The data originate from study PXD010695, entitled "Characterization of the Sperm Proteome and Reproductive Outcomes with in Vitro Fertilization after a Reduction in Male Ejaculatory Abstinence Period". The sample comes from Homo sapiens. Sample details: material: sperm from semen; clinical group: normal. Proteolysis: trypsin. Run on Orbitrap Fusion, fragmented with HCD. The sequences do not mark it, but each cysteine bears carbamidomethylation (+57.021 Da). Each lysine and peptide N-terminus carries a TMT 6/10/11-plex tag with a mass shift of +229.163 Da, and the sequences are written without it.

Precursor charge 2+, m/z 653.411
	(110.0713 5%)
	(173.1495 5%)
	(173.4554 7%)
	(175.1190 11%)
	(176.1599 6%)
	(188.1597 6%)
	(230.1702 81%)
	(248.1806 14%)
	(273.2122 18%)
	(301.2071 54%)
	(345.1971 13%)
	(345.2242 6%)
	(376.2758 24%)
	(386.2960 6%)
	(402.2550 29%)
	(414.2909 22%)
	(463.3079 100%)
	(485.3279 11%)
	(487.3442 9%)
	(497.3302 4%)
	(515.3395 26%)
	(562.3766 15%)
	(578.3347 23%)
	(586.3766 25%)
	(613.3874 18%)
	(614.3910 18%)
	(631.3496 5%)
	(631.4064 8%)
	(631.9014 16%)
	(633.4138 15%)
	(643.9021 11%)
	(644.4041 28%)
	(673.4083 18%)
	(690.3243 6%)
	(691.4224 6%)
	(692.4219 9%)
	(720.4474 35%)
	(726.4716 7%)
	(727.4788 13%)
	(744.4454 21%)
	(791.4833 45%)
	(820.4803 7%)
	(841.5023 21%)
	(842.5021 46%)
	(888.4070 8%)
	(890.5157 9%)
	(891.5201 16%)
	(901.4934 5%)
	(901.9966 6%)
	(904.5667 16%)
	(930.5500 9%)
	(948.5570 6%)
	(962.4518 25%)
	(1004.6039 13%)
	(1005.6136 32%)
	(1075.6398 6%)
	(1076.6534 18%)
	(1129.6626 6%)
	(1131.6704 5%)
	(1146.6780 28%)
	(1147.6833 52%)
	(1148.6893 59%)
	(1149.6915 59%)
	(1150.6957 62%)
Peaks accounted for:
| m/z | ion |
|---|---|
| 230.1702 | cleaved tag |
| 273.2122 | a1 |
| 301.2071 | b1 |
| 376.2758 | y1 |
| 402.2550 | b2 |
| 463.3079 | y2 |
| 487.3442 | a3 |
| 497.3302 | b3-H2O |
| 515.3395 | b3 |
| 562.3766 | y3 |
| 586.3766 | b4 |
| 633.4138 | y4 |
| 644.4041 | precursor-H2O^2 |
| 673.4083 | b5 |
| 720.4474 | y5 |
| 744.4454 | b6 |
| 791.4833 | y6 |
| 904.5667 | y7 |
| 930.5500 | b8 |
| 1005.6136 | y8 |
Candidate sequences:
#1 ATIASAVSK (99%)
Matched intensity: 46%
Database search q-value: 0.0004
From protein: Dynein axonemal heavy chain 1 (DNAH1, Q9P2D7)
Position in protein: 731-739
Species: Homo sapiens
Neutral mass: 1304.807 Da
Order not fixed by the main ion series: none